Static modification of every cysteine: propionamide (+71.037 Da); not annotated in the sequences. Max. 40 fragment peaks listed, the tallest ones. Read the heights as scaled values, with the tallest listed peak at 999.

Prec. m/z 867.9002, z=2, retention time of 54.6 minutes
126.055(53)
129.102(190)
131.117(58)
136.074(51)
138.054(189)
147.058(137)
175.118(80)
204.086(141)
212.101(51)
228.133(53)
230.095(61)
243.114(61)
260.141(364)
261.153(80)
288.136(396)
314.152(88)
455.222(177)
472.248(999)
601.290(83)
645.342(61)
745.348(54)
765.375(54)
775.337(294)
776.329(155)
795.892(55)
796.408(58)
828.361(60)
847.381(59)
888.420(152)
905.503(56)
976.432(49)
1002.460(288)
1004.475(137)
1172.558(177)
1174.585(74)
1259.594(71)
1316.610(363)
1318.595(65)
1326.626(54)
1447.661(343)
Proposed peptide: LCMGSGLNLCEPNNK
Est. probability: 99%
Other possibilities: none in contention
Monoisotopic mass: 1733.7899 Da | Measured neutral mass: 1733.786 Da
Identified fragments:
261.153 y_2
472.248 y_4
601.290 y_5
775.337 y_6
888.420 y_7
1002.460 y_8
1172.558 y_10
1259.594 y_11
1316.610 y_12
1447.661 y_13
288.136 b_2
847.381 b_8
129.102 y_1-18
455.222 y_4-17
260.141 a_2
212.101 internal-PN
228.133 internal-LN

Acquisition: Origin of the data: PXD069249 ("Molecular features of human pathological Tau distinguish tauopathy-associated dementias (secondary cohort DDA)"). Sample from Homo sapiens. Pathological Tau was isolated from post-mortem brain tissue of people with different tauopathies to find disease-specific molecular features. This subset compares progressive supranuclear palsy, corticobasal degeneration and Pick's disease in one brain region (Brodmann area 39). The sample: material: brain tissue, Brodmann area 39; extract: sarkosyl-insoluble fraction; clinical group: Pick's disease. Proteolysis was carried out with trypsin. Instrument: Q Exactive HF, HCD.